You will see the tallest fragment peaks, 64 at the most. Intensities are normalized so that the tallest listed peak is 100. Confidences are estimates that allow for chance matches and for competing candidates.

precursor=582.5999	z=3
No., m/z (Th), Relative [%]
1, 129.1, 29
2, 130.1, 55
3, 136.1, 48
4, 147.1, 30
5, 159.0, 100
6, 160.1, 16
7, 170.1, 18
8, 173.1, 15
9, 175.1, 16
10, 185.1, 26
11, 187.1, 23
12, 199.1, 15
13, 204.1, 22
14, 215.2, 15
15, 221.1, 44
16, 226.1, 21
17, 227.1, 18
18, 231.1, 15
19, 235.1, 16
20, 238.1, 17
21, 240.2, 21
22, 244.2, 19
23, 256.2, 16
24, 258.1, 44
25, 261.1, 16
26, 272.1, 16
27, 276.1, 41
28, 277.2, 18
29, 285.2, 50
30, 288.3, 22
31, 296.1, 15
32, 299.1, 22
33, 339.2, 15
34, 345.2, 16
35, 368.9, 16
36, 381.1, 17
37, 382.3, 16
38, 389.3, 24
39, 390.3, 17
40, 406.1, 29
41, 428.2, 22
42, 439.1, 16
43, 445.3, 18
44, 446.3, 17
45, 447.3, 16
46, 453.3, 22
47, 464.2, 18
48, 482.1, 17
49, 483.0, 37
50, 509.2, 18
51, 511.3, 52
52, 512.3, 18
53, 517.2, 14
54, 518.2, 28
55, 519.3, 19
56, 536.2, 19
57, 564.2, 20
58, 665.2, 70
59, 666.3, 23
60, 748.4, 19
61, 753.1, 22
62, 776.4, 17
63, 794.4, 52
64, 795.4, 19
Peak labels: 129.1 (y1-H2O), 130.1 (y1-NH3), 147.1 (y1), 159.0 (Imm-W), 256.2 (b4^2+), 276.1 (y2), 285.2 (b2), 389.3 (y3), 511.3 (b4), 512.3 (b4 13C), 536.2 (y4), 665.2 (b6 or y5), 794.4 (y6), 795.4 (y6 13C)
Peptide candidates:
1. M[Oxidation]HPEPGTWEEFLEK - 0.99
Mods: oxidation on M1; Formula: C79H112N18O25S; Theoretical neutral mass: 1744.7767 Da; Mass error: +0.7 ppm; Cleavages seen: 7 of 13; Protein's organism: Rattus norvegicus; Precursor neutral mass: 1744.778 Da

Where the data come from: The analysed material came from Rattus norvegicus. Conditions of this sample: strain: Sprague Dawley; material: ventral tegmental area tissue; extract: RIPA lysate, SDS-PAGE in-gel trypsin digest. Note that the instrument was Orbitrap Fusion Lumos. Fragment m/z values are accurate only to about 0.5.